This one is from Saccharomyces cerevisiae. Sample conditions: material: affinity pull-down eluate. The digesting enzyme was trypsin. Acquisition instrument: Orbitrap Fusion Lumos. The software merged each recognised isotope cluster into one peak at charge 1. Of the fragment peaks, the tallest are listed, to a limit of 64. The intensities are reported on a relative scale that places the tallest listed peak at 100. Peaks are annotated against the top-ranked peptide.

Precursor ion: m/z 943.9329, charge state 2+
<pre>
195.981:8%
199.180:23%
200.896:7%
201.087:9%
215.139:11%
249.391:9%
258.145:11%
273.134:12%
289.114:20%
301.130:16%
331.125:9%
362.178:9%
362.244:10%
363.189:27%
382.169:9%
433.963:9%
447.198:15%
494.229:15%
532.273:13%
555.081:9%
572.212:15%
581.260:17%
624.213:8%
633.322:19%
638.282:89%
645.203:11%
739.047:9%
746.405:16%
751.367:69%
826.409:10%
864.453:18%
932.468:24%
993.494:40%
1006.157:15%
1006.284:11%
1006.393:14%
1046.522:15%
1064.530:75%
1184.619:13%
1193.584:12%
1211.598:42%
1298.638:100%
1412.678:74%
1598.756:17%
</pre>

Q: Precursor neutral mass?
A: By the relation M = (m/z − 1.00728) × 2, M is 1885.851 Da.

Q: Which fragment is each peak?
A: 201.087 internal AE, 258.145 y2-H2O+, 273.134 internal NW-CO, 289.114 b3+, 301.130 internal NW, 363.189 y3+, 494.229 y4+, 572.212 b5-NH3+, 581.260 y5+, 638.282 y6+, 751.367 y7+, 864.453 y8+, 993.494 y9+, 1006.393 b9-NH3+, 1046.522 y10-H2O+, 1064.530 y10+, 1193.584 y11-H2O+, 1211.598 y11+, 1298.638 y12+, 1412.678 y13+, 1598.756 y14+

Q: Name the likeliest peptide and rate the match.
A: SSNWNSFAELLGSMSEK, 99%

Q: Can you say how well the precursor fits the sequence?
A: The computed m/z is 943.9331; the error is therefore -0.2 ppm.

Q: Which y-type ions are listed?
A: y3, y4, y5, y6, y7, y8, y9, y10, y11, y12, y13 and y14.